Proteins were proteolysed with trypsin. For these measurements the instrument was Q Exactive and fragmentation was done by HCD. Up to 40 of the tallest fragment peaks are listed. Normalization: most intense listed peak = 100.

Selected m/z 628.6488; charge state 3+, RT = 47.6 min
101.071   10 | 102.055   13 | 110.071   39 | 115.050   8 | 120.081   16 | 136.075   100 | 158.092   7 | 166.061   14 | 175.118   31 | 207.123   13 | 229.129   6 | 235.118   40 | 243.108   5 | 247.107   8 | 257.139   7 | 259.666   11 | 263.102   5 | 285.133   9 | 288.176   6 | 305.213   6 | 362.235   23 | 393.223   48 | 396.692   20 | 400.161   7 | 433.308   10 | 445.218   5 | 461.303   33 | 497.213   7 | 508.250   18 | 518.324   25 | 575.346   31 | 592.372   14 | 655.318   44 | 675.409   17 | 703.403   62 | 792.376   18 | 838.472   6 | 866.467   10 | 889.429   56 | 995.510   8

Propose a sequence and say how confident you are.
(+304.21)-GVGGQYEPHFDFAR (secure)

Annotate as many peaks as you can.
101.07  imm Q
102.06  imm E
110.07  imm H
115.05  internal-GG
120.08  imm F
136.08  imm Y
158.09  y(1)-NH3
175.12  y(1)
207.12  internal-PH-CO
229.13  y(2)-NH3
235.12  internal-PH
243.11  internal-GGQ
257.14  internal-HF-CO
263.10  internal-FD
285.13  internal-HF
305.21  whole tag
362.24  b(1)
393.22  y(3)
396.69  y(6)++
400.16  internal-HFD
433.31  a(2)
445.22  y(7)++
461.30  b(2)
497.21  internal-PHFD
508.25  y(4)
518.32  b(3)
575.35  b(4)
655.32  y(5)
675.41  a(5)
703.40  b(5)
792.38  y(6)
838.47  a(6)
866.47  b(6)
889.43  y(7)
995.51  b(7)

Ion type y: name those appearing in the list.
y1, y3, y4, y5, y6 and y7.

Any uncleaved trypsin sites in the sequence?
No missed cleavages.

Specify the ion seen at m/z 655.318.
The annotation at m/z 655.318 is y(5), which stands for the last 5 residues (FDFAR), charge 1+.